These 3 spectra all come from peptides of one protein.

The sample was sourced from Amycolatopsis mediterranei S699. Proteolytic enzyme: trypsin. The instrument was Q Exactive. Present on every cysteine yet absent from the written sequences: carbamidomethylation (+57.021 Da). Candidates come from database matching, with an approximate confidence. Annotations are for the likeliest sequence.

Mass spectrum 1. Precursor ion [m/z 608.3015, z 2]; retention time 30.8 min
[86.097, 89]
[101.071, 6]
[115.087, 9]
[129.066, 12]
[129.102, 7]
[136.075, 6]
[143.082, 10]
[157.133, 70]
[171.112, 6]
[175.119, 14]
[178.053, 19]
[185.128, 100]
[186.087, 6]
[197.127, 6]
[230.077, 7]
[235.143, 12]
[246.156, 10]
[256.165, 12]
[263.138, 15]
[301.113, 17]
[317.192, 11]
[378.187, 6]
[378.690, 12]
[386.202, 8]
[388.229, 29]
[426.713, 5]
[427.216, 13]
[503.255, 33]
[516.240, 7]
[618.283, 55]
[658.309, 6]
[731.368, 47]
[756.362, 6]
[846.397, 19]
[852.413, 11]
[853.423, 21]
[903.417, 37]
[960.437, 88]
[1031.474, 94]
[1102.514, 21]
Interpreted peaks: 175.119 y(1), 246.156 y(2), 317.192 y(3), 388.229 y(4), 503.255 y(5), 618.283 y(6), 731.368 y(7), 846.397 y(8), 903.417 y(9), 960.437 y(10), 1031.474 y(11), 516.240 y(11)++, 1102.514 y(12), 185.128 b(2), 256.165 b(3), 157.133 a(2), 101.071 int(AG-CO), 115.087 int(AA-CO), 129.066 int(AG), 143.082 int(AA), 186.087 int(AGG), 230.077 int(GGD), 301.113 int(AGGD), 86.097 L/I immonium
Best candidate: LAAGGDLDDAAAR
Estimated probability: 0.99

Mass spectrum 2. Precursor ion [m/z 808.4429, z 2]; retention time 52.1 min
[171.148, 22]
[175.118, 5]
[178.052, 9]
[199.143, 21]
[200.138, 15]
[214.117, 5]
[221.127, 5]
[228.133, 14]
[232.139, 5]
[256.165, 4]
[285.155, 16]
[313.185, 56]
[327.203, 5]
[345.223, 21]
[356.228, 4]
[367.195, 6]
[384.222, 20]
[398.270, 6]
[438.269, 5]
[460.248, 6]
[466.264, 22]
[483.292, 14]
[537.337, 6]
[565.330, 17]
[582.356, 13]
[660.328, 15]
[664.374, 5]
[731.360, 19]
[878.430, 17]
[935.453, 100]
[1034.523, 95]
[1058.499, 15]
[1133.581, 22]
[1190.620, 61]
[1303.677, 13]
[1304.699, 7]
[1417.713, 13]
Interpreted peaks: 175.118 y(1), 232.139 y(2), 345.223 y(3), 460.248 y(4), 660.328 y(6), 731.360 y(7), 878.430 y(8), 935.453 y(9), 1034.523 y(10), 1133.581 y(11), 1190.620 y(12), 1303.677 y(13), 1417.713 y(14), 199.143 b(2), 313.185 b(3), 483.292 b(5), 582.356 b(6), 466.264 b(5)-NH3, 565.330 b(6)-NH3, 171.148 a(2), 200.138 int(NL-CO), 214.117 int(VN), 228.133 int(NL), 256.165 int(GVV), 285.155 int(NLG), 327.203 int(VNL), 384.222 int(VNLG)
Best candidate: VVNLGVVGFAAEDLGR
Estimated probability: 0.99

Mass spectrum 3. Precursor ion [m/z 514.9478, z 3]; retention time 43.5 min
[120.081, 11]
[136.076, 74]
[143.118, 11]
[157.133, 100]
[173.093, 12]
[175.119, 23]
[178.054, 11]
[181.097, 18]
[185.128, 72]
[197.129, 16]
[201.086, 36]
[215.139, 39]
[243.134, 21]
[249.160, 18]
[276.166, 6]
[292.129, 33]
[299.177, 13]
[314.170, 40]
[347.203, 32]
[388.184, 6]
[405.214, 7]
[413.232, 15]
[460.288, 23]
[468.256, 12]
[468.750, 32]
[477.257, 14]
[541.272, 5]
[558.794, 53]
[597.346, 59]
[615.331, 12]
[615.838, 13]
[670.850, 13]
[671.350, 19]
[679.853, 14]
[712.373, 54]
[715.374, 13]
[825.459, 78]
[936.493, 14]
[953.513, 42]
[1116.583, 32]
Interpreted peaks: 175.119 y(1), 276.166 y(2), 347.203 y(3), 460.288 y(4), 597.346 y(5), 299.177 y(5)++, 712.373 y(6), 825.459 y(7), 413.232 y(7)++, 953.513 y(8), 477.257 y(8)++, 1116.583 y(9), 558.794 y(9)++, 615.331 y(10)++, 679.853 y(11)++, 715.374 y(12)++, 185.128 b(2), 314.170 b(3), 936.493 y(8)-NH3, 468.256 y(8)-H2O++, 468.750 y(8)-NH3++, 670.850 y(11)-H2O++, 671.350 y(11)-NH3++, 157.133 a(2), 173.093 int(AT), 201.086 int(AE), 215.139 int(EL-CO), 243.134 int(EL), 292.129 int(YQ), 405.214 int(LYQ), 136.076 Y immonium, 615.838 y(10)++ M+1
Best candidate: LAELYQLDHLATR
Estimated probability: 0.99

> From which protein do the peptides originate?
histidine kinase (RAM_26850, A0A9R0P062).

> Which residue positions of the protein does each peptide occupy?
LAELYQLDHLATR (98-110), VVNLGVVGFAAEDLGR (158-173), LAAGGDLDDAAAR (227-239).

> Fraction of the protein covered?
The peptides include 42 of the 438 residues of the protein (10%).